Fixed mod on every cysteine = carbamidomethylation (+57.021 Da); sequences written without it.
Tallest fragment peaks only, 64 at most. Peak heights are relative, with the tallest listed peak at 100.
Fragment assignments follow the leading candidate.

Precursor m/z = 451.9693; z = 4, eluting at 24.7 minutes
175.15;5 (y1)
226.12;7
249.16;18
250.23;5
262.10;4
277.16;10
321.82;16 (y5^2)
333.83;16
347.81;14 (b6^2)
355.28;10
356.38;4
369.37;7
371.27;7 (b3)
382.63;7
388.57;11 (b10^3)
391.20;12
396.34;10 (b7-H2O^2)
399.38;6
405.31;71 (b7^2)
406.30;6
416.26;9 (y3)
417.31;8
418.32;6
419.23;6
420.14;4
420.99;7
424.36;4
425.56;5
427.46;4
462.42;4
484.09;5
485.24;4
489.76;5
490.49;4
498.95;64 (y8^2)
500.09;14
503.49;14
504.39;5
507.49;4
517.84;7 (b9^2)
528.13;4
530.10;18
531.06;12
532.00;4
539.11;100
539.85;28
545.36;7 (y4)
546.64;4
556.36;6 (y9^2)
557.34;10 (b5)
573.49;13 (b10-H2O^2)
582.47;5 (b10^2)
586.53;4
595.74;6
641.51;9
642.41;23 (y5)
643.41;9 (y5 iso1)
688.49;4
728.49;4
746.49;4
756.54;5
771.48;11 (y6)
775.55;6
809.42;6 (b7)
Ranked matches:
1. [Formyl]-RGEEGHDPKEPEQLR (80%)
Neutral mass: 1803.848 Da

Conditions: Species listed for the study: Mus musculus and Rattus norvegicus. Recorded for this sample: material: brain membrane fraction; treatment: affinity purification with anti-GBRG2; method: Orbitrap Elite, CID top10. Enzymatic digestion was performed using trypsin. Fragment m/z values are accurate only to about 0.5.